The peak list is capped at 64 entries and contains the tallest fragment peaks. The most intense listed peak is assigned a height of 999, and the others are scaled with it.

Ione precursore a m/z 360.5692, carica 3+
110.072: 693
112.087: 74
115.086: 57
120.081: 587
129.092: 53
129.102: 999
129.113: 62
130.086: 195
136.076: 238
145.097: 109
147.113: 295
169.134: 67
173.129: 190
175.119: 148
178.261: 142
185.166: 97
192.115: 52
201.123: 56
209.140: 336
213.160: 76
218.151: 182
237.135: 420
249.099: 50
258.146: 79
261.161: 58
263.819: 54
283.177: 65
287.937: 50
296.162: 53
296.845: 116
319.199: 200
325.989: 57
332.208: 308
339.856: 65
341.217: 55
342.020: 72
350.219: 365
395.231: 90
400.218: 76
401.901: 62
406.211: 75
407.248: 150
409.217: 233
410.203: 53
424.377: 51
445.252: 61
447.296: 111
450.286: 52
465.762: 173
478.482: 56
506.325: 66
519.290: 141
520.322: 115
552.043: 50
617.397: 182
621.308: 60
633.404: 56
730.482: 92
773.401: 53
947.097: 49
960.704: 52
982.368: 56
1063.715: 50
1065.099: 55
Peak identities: 147.113: y(1), 218.151: y(2), 319.199: y(3), 447.296: y(4), 617.397: y(6), 730.482: y(7), 237.135: b(2), 350.219: b(3), 520.322: b(5), 633.404: b(6), 129.102: y(1)-H2O, 130.086: y(1)-NH3, 201.123: y(2)-NH3, 332.208: b(3)-H2O, 209.140: a(2), 110.072: Imm-H
Leading candidate: HVIIGLKTAK - very strong
Modifications: none
Formula: C50H90N14O12
Precursor mass error: -0.5 ppm
Explained intensity: 51%
Bonds covered: 8 of 9
Protein: RuvB-like 1 (RUVBL1, Q9Y265)
Position in protein: 156-165
Taxon: Homo sapiens
Order taken from the database: H1-V2

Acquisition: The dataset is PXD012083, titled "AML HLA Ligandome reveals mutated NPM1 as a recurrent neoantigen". Species sampled: Homo sapiens. Experimental condition: clinical group: acute myeloid leukemia; extract: HLA-bound peptides (immunoprecipitation). Protease treatment was omitted before the peptides were measured. These are HCD spectra.